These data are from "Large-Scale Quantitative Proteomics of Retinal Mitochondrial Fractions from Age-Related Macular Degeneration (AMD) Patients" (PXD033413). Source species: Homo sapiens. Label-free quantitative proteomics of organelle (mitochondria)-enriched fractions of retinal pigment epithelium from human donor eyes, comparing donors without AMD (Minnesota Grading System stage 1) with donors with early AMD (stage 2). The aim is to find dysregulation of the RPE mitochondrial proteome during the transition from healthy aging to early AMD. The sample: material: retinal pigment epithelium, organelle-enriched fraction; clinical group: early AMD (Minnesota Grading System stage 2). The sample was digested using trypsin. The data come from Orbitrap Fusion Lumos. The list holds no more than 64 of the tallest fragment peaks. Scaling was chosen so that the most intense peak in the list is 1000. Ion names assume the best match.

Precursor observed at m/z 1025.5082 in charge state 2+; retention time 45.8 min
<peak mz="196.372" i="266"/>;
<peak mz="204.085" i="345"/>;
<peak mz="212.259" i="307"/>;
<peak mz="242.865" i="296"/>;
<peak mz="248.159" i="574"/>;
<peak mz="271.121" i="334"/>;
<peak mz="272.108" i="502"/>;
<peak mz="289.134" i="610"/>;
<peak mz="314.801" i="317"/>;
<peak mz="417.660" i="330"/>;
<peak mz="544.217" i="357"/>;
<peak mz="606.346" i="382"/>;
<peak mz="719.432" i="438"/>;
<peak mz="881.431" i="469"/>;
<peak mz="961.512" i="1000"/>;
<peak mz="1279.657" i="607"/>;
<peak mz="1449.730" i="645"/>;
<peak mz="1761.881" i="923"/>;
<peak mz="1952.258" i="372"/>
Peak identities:
248.16	y2
606.35	y6
719.43	y7
1279.66	y12
1449.73	y14
1761.88	y17
881.43	y17(2+)
289.13	b2
271.12	b2-18
272.11	b2-17
Match: C[+57.0215]KPSQGLSTEENLSASITK (prob. 90%)
Modified residues: carbamidomethylation on C1; Molecular formula: C84H144N24O33S; Error: -1.5 ppm; Intensity explained: 60%; Backbone bonds with an ion: 6 of 18; Source protein: Transmembrane anterior posterior transformation protein 1 homolog (TAPT1, Q6NXT6); Protein's organism: Homo sapiens; Residues whose order the peaks leave open: C1-K2, P3-Q5, G6-L7, S8-N12, S14-I17, T18-K19